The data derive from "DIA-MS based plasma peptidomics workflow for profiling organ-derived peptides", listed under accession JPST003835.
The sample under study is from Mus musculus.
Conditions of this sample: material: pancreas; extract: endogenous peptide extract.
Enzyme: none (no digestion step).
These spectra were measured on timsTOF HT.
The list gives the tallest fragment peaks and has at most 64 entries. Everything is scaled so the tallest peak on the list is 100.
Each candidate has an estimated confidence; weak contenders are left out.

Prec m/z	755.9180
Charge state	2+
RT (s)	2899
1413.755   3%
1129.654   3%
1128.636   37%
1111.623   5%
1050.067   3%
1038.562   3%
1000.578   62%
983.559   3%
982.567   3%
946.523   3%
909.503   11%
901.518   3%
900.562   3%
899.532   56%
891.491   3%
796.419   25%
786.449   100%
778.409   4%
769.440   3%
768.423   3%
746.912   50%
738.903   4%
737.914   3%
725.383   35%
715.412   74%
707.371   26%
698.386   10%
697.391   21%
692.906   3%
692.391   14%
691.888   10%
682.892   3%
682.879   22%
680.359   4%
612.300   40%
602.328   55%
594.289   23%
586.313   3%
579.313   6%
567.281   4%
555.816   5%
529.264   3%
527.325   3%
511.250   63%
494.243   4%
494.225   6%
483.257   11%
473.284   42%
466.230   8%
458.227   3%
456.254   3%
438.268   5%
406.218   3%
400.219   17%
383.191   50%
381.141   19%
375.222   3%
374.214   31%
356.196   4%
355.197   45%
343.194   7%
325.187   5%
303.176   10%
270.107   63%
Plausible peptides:
  PGDLQTLALEVARQ [99%]
Modifications: none
Calculated monoisotopic mass: 1509.8151 Da
Precursor mass error: +4.2 ppm
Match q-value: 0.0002
Taxon: Mus musculus
Precursor neutral mass: 1509.821 Da
Residues whose order the peaks leave open: G2-D3
Fragment ions: 270.107 [b3+] | 303.176 [y2+] | 355.197 [a4+] | 374.214 [y3+] | 383.191 [b4+] | 456.254 [y4-NH3+] | 458.227 [internal DLQT] | 473.284 [y4+] | 483.257 [a5+] | 494.225 [b5-NH3+] | 511.250 [b5+] | 555.816 [y10-H2O++] | 594.289 [b6-H2O+] | 602.328 [y5+] | 612.300 [b6+] | 682.879 [b13++] | 697.391 [y6-H2O+] | 698.386 [y6-NH3+] | 707.371 [b7-H2O+] | 715.412 [y6+] | 725.383 [b7+] | 746.912 [parent-H2O++] | 768.423 [a8+] | 778.409 [b8-H2O+] | 786.449 [y7+] | 796.419 [b8+] | 891.491 [b9-H2O+] | 899.532 [y8+] | 909.503 [b9+] | 982.567 [y9-H2O+] | 983.559 [y9-NH3+] | 1000.578 [y9+] | 1038.562 [b10+] | 1111.623 [y10-NH3+] | 1128.636 [y10+] | 1413.755 [y13+]